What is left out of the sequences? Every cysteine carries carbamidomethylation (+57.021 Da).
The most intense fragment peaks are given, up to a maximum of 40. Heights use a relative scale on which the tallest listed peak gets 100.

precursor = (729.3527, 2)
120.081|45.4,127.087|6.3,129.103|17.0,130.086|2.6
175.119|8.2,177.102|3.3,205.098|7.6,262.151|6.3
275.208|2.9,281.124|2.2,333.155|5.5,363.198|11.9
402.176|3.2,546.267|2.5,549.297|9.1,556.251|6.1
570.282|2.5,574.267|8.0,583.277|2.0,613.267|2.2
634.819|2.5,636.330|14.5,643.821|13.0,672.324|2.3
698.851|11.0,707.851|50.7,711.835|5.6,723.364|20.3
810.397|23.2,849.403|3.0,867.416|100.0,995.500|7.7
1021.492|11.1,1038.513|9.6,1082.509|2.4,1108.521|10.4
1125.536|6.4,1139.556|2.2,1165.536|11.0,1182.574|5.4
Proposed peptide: AGFGSK[Carbamyl]GSSSSVTSR [75%] / [Carbamyl]-AGFGSKGSSSSVTSR [20%]
The doubt is over which residue is modified.
From protein: Desmin (DES, P17661)
Neutral mass: 1456.691 Da
Peak annotations for the first candidate:
- y(1), 175.119
- y(2), 262.151
- y(3), 363.198
- y(5), 549.297
- y(6), 636.330
- y(7), 723.364
- y(8), 810.397
- y(9), 867.416
- y(10), 1038.513
- y(11), 1125.536
- y(12), 1182.574
- b(4), 333.155
- y(9)-H2O, 849.403
- y(10)-NH3, 1021.492
- y(11)-NH3, 1108.521
- y(12)-NH3, 1165.536
- y(12)-NH3++, 583.277
- b(5)-H2O, 402.176
- b(6)-NH3, 574.267
- internal GF-CO, 177.102
- internal GF, 205.098
- imm F, 120.081

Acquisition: Origin (species): Homo sapiens. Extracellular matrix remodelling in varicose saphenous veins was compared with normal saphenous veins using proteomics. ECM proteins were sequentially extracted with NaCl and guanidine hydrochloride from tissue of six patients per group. Digestion: trypsin. How were the ions fragmented? By HCD.